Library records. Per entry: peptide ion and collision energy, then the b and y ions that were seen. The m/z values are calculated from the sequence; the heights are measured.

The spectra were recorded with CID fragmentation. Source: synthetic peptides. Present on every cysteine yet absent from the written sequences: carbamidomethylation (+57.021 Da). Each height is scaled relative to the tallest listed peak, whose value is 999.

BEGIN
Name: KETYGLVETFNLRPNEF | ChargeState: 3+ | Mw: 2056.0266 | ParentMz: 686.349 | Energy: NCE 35
# Ion m/z	int	ion
506.225	300	y4
511.264	10	b9++
569.288	20	y9++
584.798	20	b10++
633.809	20	y10++
641.819	40	b11++
662.326	100	y5
692.361	10	b6
698.361	50	b12++
768.396	20	y13++
775.410	30	y6
776.412	999	b13++
791.430	20	b7
881.960	40	b15++
889.453	50	y7
920.472	20	b8
946.481	290	b16++
END

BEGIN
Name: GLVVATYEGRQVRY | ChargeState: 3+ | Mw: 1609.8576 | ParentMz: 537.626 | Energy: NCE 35
# Ion m/z	int	ion
171.113	70	b2
182.081	20	y1
270.181	220	b3
338.182	10	y2
369.250	120	b4
389.720	100	y6++
437.251	10	y3
440.287	90	b5
454.241	90	y7++
523.785	70	b10++
565.309	30	y4
586.296	400	y9++
587.814	50	b11++
621.815	649	y10++
671.349	819	y11++
715.399	50	b13++
721.410	999	y5
833.440	10	b8
END

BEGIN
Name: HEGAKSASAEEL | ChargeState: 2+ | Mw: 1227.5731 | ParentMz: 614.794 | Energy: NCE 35
# Ion m/z	int	ion
261.145	40	y2
267.109	340	b2
305.651	50	b6++
324.130	30	b3
341.169	20	b7++
384.685	20	b8++
390.187	40	y3
395.167	190	b4
417.714	70	y8++
420.204	40	b9++
453.232	30	y9++
461.224	90	y4
484.725	280	b10++
523.262	170	b5
546.264	20	y11++
548.256	60	y5
549.247	999	b11++
681.331	160	b7
706.325	50	y7
768.363	110	b8
834.420	120	y8
839.401	260	b9
905.457	50	y9
962.479	909	y10
968.443	410	b10
1091.521	300	y11
1097.486	30	b11
END

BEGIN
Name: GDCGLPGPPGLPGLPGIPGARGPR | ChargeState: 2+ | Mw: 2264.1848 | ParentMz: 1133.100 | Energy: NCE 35
# Ion m/z	int	ion
710.406	20	y7
804.970	50	y17++
882.007	140	y19++
938.549	20	y20++
967.060	30	y21++
977.564	30	y10
1021.477	20	b11
1047.075	999	y22++
1244.722	40	y13
1288.635	10	b14
END

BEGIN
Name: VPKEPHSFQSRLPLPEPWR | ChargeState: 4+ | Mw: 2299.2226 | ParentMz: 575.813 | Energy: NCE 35
# Ion m/z	int	ion
325.223	20	b3
342.677	40	y5++
344.692	20	b6++
388.208	10	b7++
454.266	190	b4
458.251	70	y3
461.743	10	b8++
501.940	20	b13+++
525.772	10	b9++
539.635	100	b14+++
551.319	779	b5
582.338	20	y9++
583.978	40	y14+++
587.294	70	y4
615.000	50	b16+++
616.329	999	y15+++
625.854	30	y10++
647.339	30	b11++
659.343	20	y16+++
684.346	90	y5
688.378	20	b6
689.883	50	y11++
702.041	220	y17+++
734.392	420	y18+++
763.417	90	y12++
806.933	200	y13++
808.949	90	b14++
923.989	70	y15++
988.510	30	y16++
END

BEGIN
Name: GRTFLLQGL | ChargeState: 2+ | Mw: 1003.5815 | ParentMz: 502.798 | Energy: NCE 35
# Ion m/z	int	ion
189.123	360	y2
214.130	30	b2
315.178	10	b3
317.182	350	y3
344.711	70	b6++
408.740	430	b7++
430.266	320	y4
437.251	729	b8++
462.246	80	b4
474.287	40	y8++
543.350	70	y5
575.330	410	b5
688.414	719	b6
791.466	40	y7
816.473	999	b7
873.494	130	b8
END

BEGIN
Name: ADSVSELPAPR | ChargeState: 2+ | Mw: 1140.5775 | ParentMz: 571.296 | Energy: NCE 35
# Ion m/z	int	ion
187.071	20	b2
272.172	90	y2
274.103	40	b3
343.209	40	y3
373.172	60	b4
385.214	20	y7++
440.262	999	y4
460.204	30	b5
478.264	80	y9++
535.777	20	y10++
553.346	370	y5
589.246	70	b6
682.388	150	y6
702.330	450	b7
769.420	609	y7
799.383	30	b8
868.489	40	y8
870.420	80	b9
955.521	30	y9
END

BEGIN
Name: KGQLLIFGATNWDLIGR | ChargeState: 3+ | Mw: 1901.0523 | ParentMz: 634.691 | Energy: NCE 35
# Ion m/z	int	ion
232.140	391	y2
345.224	348	y3
380.211	109	y6++
400.755	22	b7++
427.266	65	b4
429.266	65	b8++
437.233	152	y7++
458.309	391	y4
464.784	152	b9++
487.756	195	y8++
515.308	217	b10++
523.275	65	y9++
540.350	239	b5
551.786	43	y10++
572.330	304	b11++
573.336	999	y5
625.320	282	y11++
653.434	521	b6
665.369	695	b12++
681.862	130	y12++
722.883	434	b13++
738.404	43	y13++
759.415	630	y6
779.425	456	b14++
794.946	22	y14++
800.503	217	b7
835.967	803	b15++
857.524	174	b8
858.975	65	y15++
864.478	130	b16++
873.458	326	y7
887.486	43	y16++
928.561	239	b9
974.505	130	y8
1029.609	109	b10
1102.564	22	y10
1143.652	65	b11
END

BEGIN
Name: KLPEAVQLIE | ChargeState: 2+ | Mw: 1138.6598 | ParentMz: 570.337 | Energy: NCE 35
# Ion m/z	int	ion
242.186	60	b2
261.145	120	y2
374.229	50	y3
383.727	10	b7++
440.269	300	b8++
468.282	40	b4
496.811	999	b9++
502.287	250	y4
539.319	80	b5
601.356	50	y5
638.387	310	b6
672.393	20	y6
766.446	170	b7
879.530	440	b8
898.488	120	y8
992.614	320	b9
1011.572	20	y9
END